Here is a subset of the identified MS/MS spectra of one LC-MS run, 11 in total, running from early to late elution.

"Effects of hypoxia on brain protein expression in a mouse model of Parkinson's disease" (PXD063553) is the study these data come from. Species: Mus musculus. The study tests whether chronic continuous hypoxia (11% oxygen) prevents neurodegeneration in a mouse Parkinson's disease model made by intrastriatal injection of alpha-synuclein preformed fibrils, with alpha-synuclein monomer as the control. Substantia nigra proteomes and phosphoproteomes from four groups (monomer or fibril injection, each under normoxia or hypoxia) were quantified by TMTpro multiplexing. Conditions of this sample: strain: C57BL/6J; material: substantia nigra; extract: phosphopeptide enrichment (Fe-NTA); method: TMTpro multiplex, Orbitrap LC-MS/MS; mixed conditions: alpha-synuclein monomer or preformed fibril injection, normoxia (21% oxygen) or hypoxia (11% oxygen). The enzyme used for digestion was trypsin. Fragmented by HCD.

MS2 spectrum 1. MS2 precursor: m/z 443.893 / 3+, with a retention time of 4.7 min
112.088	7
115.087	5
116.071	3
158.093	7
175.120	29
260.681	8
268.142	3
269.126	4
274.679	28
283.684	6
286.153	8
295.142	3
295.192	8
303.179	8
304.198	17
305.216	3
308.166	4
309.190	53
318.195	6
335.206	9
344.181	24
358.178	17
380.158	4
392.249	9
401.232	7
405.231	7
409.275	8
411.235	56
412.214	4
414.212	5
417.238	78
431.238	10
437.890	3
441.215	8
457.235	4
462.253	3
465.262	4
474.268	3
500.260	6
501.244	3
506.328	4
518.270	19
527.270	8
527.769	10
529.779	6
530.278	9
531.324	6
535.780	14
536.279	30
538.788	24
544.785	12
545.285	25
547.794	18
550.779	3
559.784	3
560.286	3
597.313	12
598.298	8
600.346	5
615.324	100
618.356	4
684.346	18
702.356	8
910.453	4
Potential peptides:
1. (tmtpro)-SRS(ph)PSQQR 99%
Formula: C44[13C]7H90N17[15N]2O20P; Cleavages seen: 7 of 7; Measured neutral mass: 1328.657 Da
Annotation: {"Imm-R-17": 112.088, "y1-17": 158.093, "y1": 175.120, "b2^2+": 274.679, "y2-17": 286.153, "y2": 303.179, "intact tag": 305.216, "y5^2+": 308.166, "b3-98^2+": 309.190, "b3^2+": 358.178, "b1": 392.249, "b5-98^2+": 401.232, "prec-98^3+": 411.235, "y3-17": 414.212, "y3": 431.238, "prec-18^3+": 437.890, "b5-18^2+": 441.215, "b6-98^2+": 465.262, "y4-18": 500.260, "y4-17": 501.244, "y4": 518.270, "b2-17": 531.324, "y5-18": 597.313, "y5-17": 598.298, "y5": 615.324, "y6-98": 684.346}

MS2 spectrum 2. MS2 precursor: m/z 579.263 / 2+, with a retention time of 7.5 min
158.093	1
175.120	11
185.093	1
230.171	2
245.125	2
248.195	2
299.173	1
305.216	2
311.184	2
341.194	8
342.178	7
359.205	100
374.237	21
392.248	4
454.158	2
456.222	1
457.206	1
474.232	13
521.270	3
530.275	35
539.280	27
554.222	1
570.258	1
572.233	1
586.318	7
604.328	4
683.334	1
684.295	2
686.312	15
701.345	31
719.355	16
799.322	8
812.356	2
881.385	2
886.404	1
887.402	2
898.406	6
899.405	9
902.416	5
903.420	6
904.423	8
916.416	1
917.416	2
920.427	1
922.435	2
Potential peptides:
1. (tmtpro)-S(ph)PDDPSR 99%
Formula: C38[13C]7H74N11[15N]2O20P; Cleavages seen: 4 of 6; Measured neutral mass: 1156.511 Da
Annotation: {"y1-17": 158.093, "y1": 175.120, "PS internal": 185.093, "y2-17": 245.125, "intact tag": 305.216, "y3-18": 341.194, "y3-17": 342.178, "y3": 359.205, "y4-18": 456.222, "y4-17": 457.206, "y4": 474.232, "prec-98^2+": 530.275, "prec-18^2+": 570.258, "y5-17": 572.233, "b3-98": 586.318, "b3": 684.295, "y6": 686.312, "b4-98": 701.345, "b4": 799.322}

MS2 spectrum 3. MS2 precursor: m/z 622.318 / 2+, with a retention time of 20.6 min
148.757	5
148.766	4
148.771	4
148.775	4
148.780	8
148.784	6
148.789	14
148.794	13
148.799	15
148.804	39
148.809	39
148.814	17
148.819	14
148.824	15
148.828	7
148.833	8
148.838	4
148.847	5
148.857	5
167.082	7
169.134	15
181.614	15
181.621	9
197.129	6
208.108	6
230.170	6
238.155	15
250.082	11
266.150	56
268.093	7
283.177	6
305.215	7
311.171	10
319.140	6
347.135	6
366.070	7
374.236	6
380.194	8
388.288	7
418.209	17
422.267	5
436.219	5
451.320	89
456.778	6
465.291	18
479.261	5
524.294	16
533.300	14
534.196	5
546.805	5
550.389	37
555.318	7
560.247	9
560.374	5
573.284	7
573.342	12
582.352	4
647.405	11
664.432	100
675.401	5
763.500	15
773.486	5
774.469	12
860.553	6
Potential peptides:
1. (ac)-SSS(ph)PVNVK(tmtpro) 90%
Formula: C44[13C]7H88N11[15N]2O20P; Cleavages seen: 5 of 7; Measured neutral mass: 1242.621 Da
Annotation: {"intact tag": 305.215, "PVN internal": 311.171, "b3-18": 366.070, "y5-17^2+": 422.267, "y1": 451.320, "y6-98^2+": 465.291, "y2": 550.389, "y3-17": 647.405, "y3": 664.432, "y4": 763.500, "y5": 860.553}

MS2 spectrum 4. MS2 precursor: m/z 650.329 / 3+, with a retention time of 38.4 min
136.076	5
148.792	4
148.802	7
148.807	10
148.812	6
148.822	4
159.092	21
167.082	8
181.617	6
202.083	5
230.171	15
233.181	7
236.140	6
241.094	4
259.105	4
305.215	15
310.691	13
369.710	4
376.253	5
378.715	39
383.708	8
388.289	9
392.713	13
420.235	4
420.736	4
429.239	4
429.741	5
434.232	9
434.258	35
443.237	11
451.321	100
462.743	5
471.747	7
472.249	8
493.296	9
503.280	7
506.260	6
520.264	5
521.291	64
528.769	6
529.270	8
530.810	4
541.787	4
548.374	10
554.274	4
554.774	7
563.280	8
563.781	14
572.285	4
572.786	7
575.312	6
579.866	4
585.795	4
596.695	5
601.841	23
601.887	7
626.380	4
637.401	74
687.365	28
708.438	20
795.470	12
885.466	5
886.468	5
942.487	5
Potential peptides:
1. (tmtpro)-ESPS(ph)PTGNSAWK(tmtpro) 98%
Formula: C70[13C]14H132N17[15N]4O29P; Cleavages seen: 6 of 11; Measured neutral mass: 1947.965 Da
Annotation: {"Imm-W": 159.092, "NS internal": 202.083, "GNS-18 internal": 241.094, "GNS internal": 259.105, "intact tag": 305.215, "y2-17^2+": 310.691, "b1": 434.258, "y1": 451.321, "a2": 493.296, "b2-18": 503.280, "b2": 521.291, "y2": 637.401, "b4-98": 687.365, "y3": 708.438, "y4": 795.470, "b6-98": 885.466, "b6-98 isotope": 886.468, "b7-98": 942.487}

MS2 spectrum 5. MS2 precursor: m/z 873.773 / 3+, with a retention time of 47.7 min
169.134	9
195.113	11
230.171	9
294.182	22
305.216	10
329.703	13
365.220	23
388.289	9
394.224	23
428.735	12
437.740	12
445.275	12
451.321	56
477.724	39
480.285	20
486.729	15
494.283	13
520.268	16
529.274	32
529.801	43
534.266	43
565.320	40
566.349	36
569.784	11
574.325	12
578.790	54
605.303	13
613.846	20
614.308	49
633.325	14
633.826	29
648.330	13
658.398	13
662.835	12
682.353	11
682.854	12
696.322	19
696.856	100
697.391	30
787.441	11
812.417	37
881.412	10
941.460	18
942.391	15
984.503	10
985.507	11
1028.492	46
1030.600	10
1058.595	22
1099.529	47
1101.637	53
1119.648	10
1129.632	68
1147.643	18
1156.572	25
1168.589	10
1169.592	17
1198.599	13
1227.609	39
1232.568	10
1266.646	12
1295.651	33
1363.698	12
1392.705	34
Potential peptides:
1. (tmtpro)-RQS(ph)ESIAAPPVASEDMDK(tmtpro) 98%
Formula: C95[13C]14H182N25[15N]4O40PS; Cleavages seen: 12 of 17; Measured neutral mass: 2618.297 Da
Annotation: {"PP internal": 195.113, "PPV internal": 294.182, "intact tag": 305.216, "b3-98^2+": 329.703, "APPV internal": 365.220, "b4-98^2+": 394.224, "b5-98^2+": 437.740, "y1": 451.321, "b5-18^2+": 477.724, "b5^2+": 486.729, "b6-98^2+": 494.283, "b7-98^2+": 529.801, "b6-18^2+": 534.266, "b8-98^2+": 565.320, "y2": 566.349, "b7-18^2+": 569.784, "b7^2+": 578.790, "b8-18^2+": 605.303, "b9-98^2+": 613.846, "b8^2+": 614.308, "y9^2+": 648.330, "b3-98": 658.398, "b9^2+": 662.835, "y10^2+": 696.856, "y3": 697.391, "b4-98": 787.441, "y4": 812.417, "y5": 941.460, "y6": 1028.492, "b7-98": 1058.595, "y7": 1099.529, "b8-98": 1129.632, "b7": 1156.572, "y8": 1198.599, "b8": 1227.609, "y9": 1295.651, "y10": 1392.705}

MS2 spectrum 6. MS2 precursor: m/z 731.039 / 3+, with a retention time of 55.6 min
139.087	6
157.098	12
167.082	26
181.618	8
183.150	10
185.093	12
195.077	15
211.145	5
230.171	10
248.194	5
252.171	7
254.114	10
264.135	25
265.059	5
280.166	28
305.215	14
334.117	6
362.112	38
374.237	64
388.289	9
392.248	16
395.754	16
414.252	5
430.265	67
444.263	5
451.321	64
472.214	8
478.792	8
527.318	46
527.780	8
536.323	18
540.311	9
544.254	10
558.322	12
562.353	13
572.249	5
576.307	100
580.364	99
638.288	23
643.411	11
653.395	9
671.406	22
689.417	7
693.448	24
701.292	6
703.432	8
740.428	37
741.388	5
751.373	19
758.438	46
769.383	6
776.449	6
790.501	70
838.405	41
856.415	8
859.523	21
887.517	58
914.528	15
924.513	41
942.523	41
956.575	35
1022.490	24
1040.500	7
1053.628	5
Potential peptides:
1. (tmtpro)-S(ph)PSLSPSPPS(ph)PIEK(tmtpro) 98%
Formula: C79[13C]14H155N17[15N]4O34P2; Cleavages seen: 9 of 13; Measured neutral mass: 2190.095 Da
Annotation: {"PS-28 internal": 157.098, "PS-18 internal": 167.082, "PI-28 internal": 183.150, "PS internal": 185.093, "PI internal": 211.145, "PS(ph) internal": 265.059, "intact tag": 305.215, "PPS(ph) internal": 362.112, "y4^2+": 395.754, "y5-98^2+": 430.265, "y1": 451.321, "b1": 472.214, "y6-98^2+": 478.792, "y7-98^2+": 527.318, "y6^2+": 527.780, "b3-98": 558.322, "y2-18": 562.353, "PPS(ph)PI internal": 572.249, "y7^2+": 576.307, "y2": 580.364, "b3-18": 638.288, "b4-98": 671.406, "y3": 693.448, "PPS(ph)PIE internal": 701.292, "a4": 741.388, "b4-18": 751.373, "b5-98": 758.438, "b4": 769.383, "y4": 790.501, "b5-18": 838.405, "b5": 856.415, "y5-98": 859.523, "b7-98": 942.523, "y6-98": 956.575, "b7-18": 1022.490, "b7": 1040.500, "y7-98": 1053.628}

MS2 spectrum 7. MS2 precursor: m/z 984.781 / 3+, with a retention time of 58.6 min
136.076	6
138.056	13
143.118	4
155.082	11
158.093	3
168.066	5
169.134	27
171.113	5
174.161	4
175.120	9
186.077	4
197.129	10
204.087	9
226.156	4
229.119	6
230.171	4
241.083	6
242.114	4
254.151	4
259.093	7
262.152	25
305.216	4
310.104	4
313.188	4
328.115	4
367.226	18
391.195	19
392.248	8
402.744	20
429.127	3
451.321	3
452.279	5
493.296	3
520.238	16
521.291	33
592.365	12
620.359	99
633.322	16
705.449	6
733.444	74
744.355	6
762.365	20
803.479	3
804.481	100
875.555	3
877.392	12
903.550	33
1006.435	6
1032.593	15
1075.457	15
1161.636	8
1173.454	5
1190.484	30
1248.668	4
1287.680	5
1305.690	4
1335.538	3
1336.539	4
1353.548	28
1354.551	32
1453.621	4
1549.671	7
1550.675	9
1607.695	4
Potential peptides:
1. (tmtpro)-SEVIAVEESGPVYDS(ph)EDELEESR 99%
Formula: C115[13C]7H192N27[15N]2O53P; Cleavages seen: 18 of 22; Measured neutral mass: 2951.321 Da
Annotation: {"Imm-Y": 136.076, "AV-28 internal": 143.118, "GP internal": 155.082, "y1-17": 158.093, "PV-28 internal": 169.134, "AV internal": 171.113, "y1": 175.120, "PV internal": 197.129, "EV internal": 229.119, "EE-18 internal": 241.083, "SGP internal": 242.114, "GPV internal": 254.151, "EE internal": 259.093, "y2": 262.152, "intact tag": 305.216, "y3": 391.195, "b1": 392.248, "a2": 493.296, "y4": 520.238, "b2": 521.291, "a3": 592.365, "b3": 620.359, "y5": 633.322, "a4": 705.449, "b4": 733.444, "y6-18": 744.355, "y6": 762.365, "b5": 804.481, "a6": 875.555, "y7": 877.392, "b6": 903.550, "y8": 1006.435, "b7": 1032.593, "y9-98": 1075.457, "b8": 1161.636, "y10-98": 1190.484, "b9": 1248.668, "b10-18": 1287.680, "b10": 1305.690, "y11-98": 1353.548, "y11-98 isotope": 1354.551, "y13-98": 1549.671, "y13-98 isotope": 1550.675}

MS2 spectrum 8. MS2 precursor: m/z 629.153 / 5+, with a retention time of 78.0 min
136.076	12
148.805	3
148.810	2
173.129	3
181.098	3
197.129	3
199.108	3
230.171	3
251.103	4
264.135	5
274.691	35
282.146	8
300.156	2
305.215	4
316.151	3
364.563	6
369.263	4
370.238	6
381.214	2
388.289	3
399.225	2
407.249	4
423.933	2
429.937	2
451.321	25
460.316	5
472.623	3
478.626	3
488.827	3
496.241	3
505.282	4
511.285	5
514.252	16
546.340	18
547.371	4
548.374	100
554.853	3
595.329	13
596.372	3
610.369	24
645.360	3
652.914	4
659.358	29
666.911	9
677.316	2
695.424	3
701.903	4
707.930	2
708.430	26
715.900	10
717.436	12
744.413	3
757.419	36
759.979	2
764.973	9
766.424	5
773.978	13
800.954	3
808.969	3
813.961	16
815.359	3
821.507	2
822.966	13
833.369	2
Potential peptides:
1. (tmtpro)-K(tmtpro)LS(ph)GDQITLPTTVDYSSVPK(tmtpro) 99%
Formula: C119[13C]21H233N26[15N]6O45P; Cleavages seen: 9 of 19; Measured neutral mass: 3140.729 Da
Annotation: {"Imm-Y": 136.076, "PT-18 internal": 181.098, "VP internal": 197.129, "PT internal": 199.108, "YS internal": 251.103, "y2^2+": 274.691, "PTT-18 internal": 282.146, "PTT internal": 300.156, "intact tag": 305.215, "TVD internal": 316.151, "b1^2+": 369.263, "PTTV internal": 399.225, "y1": 451.321, "b3-98^2+": 460.316, "b4-98^2+": 488.827, "PTTVD internal": 514.252, "b5-98^2+": 546.340, "y2": 548.374, "b5^2+": 595.329, "b6-98^2+": 610.369, "b6^2+": 659.358, "b7-98^2+": 666.911, "PTTVDY internal": 677.316, "b7^2+": 715.900, "b8-18^2+": 757.419, "b8^2+": 766.424, "b9-98^2+": 773.978, "b9-18^2+": 813.961, "y5": 821.507, "b9^2+": 822.966}

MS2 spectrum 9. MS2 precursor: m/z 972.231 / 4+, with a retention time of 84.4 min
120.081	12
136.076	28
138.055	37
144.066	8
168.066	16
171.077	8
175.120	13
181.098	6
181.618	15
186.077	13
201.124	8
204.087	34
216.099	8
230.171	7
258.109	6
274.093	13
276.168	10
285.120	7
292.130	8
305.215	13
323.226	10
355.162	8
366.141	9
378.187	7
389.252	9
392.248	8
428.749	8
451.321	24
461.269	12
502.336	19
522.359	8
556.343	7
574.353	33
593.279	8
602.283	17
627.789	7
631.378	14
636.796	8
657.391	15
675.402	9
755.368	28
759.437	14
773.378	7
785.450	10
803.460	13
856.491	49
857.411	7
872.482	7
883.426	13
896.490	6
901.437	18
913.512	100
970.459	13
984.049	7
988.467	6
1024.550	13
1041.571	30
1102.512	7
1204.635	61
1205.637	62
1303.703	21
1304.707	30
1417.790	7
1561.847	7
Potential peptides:
1. (tmtpro)-SS(ph)LTQSNTSLGSDSTLSSTSGSLVYQGPGAELLTR 98%
Formula: C153[13C]7H267N42[15N]2O65P; Cleavages seen: 16 of 34; Measured neutral mass: 3884.895 Da
Annotation: {"Imm-Y": 136.076, "y1": 175.120, "SL internal": 201.124, "QS internal": 216.099, "GAE internal": 258.109, "y2": 276.168, "YQ internal": 292.130, "intact tag": 305.215, "PGAE internal": 355.162, "y3": 389.252, "b1": 392.248, "y8^2+": 428.749, "b2-98": 461.269, "y4": 502.336, "b3-98": 574.353, "y5": 631.378, "b4-98": 675.402, "b4-18": 755.368, "y7": 759.437, "b4": 773.378, "b5-98": 803.460, "y8": 856.491, "b5-18": 883.426, "y9-17": 896.490, "b5": 901.437, "y9": 913.512, "b6-18": 970.459, "b6": 988.467, "y10-17": 1024.550, "y10": 1041.571, "b7": 1102.512, "y11": 1204.635, "y11 isotope": 1205.637, "y12": 1303.703, "y12 isotope": 1304.707}

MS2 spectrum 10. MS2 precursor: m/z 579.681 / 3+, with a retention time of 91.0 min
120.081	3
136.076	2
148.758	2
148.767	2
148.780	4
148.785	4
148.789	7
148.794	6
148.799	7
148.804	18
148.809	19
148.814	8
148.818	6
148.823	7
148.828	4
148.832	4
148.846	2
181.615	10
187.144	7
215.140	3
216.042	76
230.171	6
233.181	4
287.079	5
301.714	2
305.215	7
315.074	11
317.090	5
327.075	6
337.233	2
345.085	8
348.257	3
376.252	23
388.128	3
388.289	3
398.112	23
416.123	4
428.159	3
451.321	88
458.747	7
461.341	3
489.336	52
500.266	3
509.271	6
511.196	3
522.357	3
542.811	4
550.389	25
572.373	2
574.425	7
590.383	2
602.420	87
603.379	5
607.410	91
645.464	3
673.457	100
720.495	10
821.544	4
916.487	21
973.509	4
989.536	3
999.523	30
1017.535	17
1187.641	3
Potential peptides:
1. (tmtpro)-LM(ox)THVDLGVK(tmtpro) 90%
Formula: C65[13C]14H135N15[15N]4O21S; Cleavages seen: 4 of 9; Measured neutral mass: 1736.021 Da
Annotation: {"intact tag": 305.215, "y1": 451.321, "b6-18^2+": 500.266, "b6^2+": 509.271, "y2": 550.389, "y3-17": 590.383, "y3": 607.410, "y4": 720.495, "a6": 989.536, "b6-18": 999.523, "b6": 1017.535, "b8": 1187.641}

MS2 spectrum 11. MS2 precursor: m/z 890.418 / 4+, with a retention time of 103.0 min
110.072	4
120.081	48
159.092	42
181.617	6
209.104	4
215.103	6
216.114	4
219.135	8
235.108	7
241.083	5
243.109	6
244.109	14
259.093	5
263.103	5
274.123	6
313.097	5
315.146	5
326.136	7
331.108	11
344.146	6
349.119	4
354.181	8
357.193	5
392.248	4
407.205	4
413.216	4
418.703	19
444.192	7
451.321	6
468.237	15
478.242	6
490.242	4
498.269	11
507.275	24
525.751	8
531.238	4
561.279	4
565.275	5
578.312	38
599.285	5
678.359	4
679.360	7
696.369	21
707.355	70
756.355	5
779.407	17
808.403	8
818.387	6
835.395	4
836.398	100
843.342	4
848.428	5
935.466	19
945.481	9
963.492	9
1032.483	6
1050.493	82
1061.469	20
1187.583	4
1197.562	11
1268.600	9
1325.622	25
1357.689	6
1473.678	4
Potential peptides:
1. (tmtpro)-SDAEEVDFAGWLC(cam)STIGLNQPST(ph)PTHAASI 95%
Formula: C145[13C]7H234N37[15N]2O55PS; Cleavages seen: 15 of 29; Measured neutral mass: 3557.643 Da
Annotation: {"Imm-H": 110.072, "Imm-F": 120.081, "Imm-W": 159.092, "HA internal": 209.104, "VD internal": 215.103, "GW-28 internal": 216.114, "y2": 219.135, "DF-28 internal": 235.108, "EE-18 internal": 241.083, "NQ internal": 243.109, "GW internal": 244.109, "EE internal": 259.093, "DF internal": 263.103, "LC(cam) internal": 274.123, "AGW internal": 315.146, "EVD-18 internal": 326.136, "C(cam)ST-18 internal": 331.108, "EVD internal": 344.146, "C(cam)ST internal": 349.119, "GWL internal": 357.193, "b1": 392.248, "PTHA internal": 407.205, "GLNQ internal": 413.216, "PTHAA internal": 478.242, "y5": 498.269, "b2": 507.275, "y10^2+": 531.238, "PTHAAS internal": 565.275, "b3": 578.312, "y7-18": 678.359, "a4": 679.360, "y7": 696.369, "b4": 707.355, "y8-98": 779.407, "a5": 808.403, "b5-18": 818.387, "y16-18^2+": 835.395, "b5": 836.398, "b6": 935.466, "y10-98": 963.492, "b7-18": 1032.483, "b7": 1050.493, "y10": 1061.469, "b8": 1197.562, "b9": 1268.600, "b10": 1325.622, "y14": 1473.678}